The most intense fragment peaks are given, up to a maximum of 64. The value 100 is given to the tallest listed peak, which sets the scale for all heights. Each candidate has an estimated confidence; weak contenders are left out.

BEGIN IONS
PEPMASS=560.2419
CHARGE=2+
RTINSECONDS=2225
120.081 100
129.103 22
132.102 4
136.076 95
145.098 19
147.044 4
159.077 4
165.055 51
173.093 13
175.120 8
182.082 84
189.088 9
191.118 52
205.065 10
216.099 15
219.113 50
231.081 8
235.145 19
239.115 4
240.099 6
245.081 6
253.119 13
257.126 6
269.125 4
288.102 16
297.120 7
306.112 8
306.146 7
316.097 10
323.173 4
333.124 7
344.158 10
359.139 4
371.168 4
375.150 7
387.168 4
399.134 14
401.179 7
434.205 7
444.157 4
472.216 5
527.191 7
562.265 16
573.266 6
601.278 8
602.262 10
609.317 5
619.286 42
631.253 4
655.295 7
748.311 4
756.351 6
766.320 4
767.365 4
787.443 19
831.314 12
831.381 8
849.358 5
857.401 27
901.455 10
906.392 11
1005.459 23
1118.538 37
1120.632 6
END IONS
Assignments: imm(F) 120.08; imm(Y) 136.08; TA-CO internal 145.10; AS internal 159.08; TA internal 173.09; y1 182.08; a2 191.12; GM[Oxidation] internal 205.07; SQ internal 216.10; b2 219.11; y2 253.12; QQ internal 257.13; GM[Oxidation]T-H2O internal 288.10; GM[Oxidation]T internal 306.11; b3 306.15; QGM[Oxidation] internal 333.12; SQQ internal 344.16; SQQG internal 401.18; b4 434.21; b5 562.27; b6-H2O 601.28; b6-NH3 602.26; b6 619.29; b7-H2O 748.31; b7 766.32; b8-H2O 849.36
First choice: FASQQGM[Oxidation]TAY [99%]
Formula: C48H70N12O17S
Precursor mass error: -0.9 ppm
From protein: Calponin-1 (CNN1, P51911)
Residues: 173-182
Protein's organism: Homo sapiens
Precursor neutral mass: 1118.469 Da

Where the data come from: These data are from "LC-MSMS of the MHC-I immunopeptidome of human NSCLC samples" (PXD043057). Origin (species): Homo sapiens. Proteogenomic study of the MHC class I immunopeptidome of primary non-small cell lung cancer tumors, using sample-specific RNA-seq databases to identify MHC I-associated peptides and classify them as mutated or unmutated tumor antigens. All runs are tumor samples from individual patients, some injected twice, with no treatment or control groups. Experimental condition: material: lung tumor tissue; clinical group: non-small cell lung carcinoma; extract: MHC class I immunoprecipitation (W6/32), eluted peptides. Enzyme field: none; sample not digested. The measurements were made on orbitrap.